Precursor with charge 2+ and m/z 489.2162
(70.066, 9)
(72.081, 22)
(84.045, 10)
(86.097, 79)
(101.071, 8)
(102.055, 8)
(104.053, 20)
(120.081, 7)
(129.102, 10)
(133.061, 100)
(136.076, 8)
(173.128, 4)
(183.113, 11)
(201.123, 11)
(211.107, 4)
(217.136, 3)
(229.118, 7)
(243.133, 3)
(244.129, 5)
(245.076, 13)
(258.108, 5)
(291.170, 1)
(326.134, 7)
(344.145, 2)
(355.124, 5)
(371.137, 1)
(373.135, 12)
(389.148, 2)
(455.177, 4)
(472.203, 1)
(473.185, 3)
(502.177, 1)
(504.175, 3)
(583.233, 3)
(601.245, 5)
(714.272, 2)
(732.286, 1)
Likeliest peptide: EVDEQMLN, possible; or EVDEQMIN, possible
The I/L forms fit the peaks equally well.
Observed mass: 976.418 Da
What each peak is (best match):
| m/z | ion |
|---|---|
| 133.061 | y1 |
| 86.097 | imm L/I |
| 72.081 | imm V |
| 104.053 | imm M |
| 245.076 | internal DE |
| 373.135 | internal DEQ |
| 201.123 | a2 |
| 84.045 | imm E-H2O |
| 102.055 | a1 |
| 101.071 | imm Q |
| 229.118 | b2 |
| 326.134 | b3-H2O |
| 355.124 | internal DEQ-H2O |
| 601.245 | b5 |
| 258.108 | internal EQ |
| 211.107 | b2-H2O |
| 455.177 | b4-H2O |
| 583.233 | b5-H2O |
| 504.175 | internal DEQM |
| 473.185 | b4 |
| 344.145 | b3 |
| 389.148 | internal EQM |
| 714.272 | b6-H2O |
| 732.286 | b6 |
| 472.203 | internal VDEQ |
| 371.137 | internal EQM-H2O |

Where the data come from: The protease used was trypsin. Spectrometer: Q Exactive HF.